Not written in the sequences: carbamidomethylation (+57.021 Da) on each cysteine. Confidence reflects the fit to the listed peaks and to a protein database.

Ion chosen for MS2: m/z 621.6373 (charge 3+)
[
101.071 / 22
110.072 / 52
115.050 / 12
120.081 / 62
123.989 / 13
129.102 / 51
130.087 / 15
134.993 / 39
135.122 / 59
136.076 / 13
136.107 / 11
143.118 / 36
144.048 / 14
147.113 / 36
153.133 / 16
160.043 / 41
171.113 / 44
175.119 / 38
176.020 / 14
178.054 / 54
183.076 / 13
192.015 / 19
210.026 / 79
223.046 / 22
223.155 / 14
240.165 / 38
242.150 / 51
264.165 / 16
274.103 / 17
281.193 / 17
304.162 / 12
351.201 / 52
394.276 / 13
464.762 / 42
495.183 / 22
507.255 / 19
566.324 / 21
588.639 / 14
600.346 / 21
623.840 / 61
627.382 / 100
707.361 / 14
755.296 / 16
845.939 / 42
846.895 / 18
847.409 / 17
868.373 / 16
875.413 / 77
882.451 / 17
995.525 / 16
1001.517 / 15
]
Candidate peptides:
1) IGGGDTTEHIQTHFESK[Label:13C(6)]	strong, 85%
Molecular formula: C73[13C]6H121N23O29
Calculated monoisotopic mass: 1861.8902 Da
Intensity explained: 36%
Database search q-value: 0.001
Residues the ladder does not order: G3-H9, Q11-E15
Ion assignments: 101.071 -> imm Q, 110.072 -> imm H, 120.081 -> imm F, 135.122 -> y1-18, 136.107 -> y1-17, 143.118 -> a2, 153.133 -> y1, 171.113 -> b2, 240.165 -> y2, 274.103 -> int. GDT, 351.201 -> y3-18, 846.895 -> y15^2, 868.373 -> b9, 875.413 -> y16^2, 882.451 -> y7, 995.525 -> y8

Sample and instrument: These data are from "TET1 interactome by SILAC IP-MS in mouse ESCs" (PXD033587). Sample organism: Mus musculus. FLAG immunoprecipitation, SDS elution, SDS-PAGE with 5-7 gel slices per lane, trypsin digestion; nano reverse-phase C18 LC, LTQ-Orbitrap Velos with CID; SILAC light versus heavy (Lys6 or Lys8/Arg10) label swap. Experimental condition: material: embryonic stem cells; silac mix: Tet1 FLAG IP (light) vs empty vector IP (heavy). Protease used: trypsin. Fragment spectra were generated by HCD and measured on LTQ Orbitrap Velos.